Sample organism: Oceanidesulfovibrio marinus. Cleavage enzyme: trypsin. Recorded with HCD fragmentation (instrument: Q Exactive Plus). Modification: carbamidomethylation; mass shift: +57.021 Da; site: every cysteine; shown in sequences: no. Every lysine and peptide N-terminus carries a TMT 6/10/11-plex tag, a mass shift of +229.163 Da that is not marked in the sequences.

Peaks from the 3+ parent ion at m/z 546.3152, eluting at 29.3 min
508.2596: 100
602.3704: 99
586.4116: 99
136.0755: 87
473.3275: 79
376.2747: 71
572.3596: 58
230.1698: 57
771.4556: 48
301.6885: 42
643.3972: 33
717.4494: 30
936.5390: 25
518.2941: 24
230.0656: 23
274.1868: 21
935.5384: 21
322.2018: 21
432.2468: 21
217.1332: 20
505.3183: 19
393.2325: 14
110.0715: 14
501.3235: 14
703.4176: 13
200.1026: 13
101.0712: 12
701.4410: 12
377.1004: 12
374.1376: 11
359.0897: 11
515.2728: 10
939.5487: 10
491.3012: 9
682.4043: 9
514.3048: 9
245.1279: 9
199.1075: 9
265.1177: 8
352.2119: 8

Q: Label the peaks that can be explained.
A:
- 376.27: y1 +K
- 505.32: y2 +E
- 602.37: y3 +P
- 301.69: y3 2+
- 703.42: y4 +T
- 352.21: y4 2+
- 501.32: b3 +ASL
- 572.36: b4 +A
- 643.40: b5 +A
- 771.46: b6 +Q
- 473.33: a3
- 199.11: int TP
- 200.10: int AQ
- 265.12: int YT
- 101.07: Imm-Q
- 136.08: Imm-Y
- 230.17: intact tag

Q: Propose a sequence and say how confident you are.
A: {"ASLAAQYTPEK": "firm"}

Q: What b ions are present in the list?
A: b3, b4, b5 and b6.

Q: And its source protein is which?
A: Molybdopterin oxidoreductase (DQK91_01690, A0A6P1ZMU5), residues 289 to 299; it is shared, with other genes numbering 1.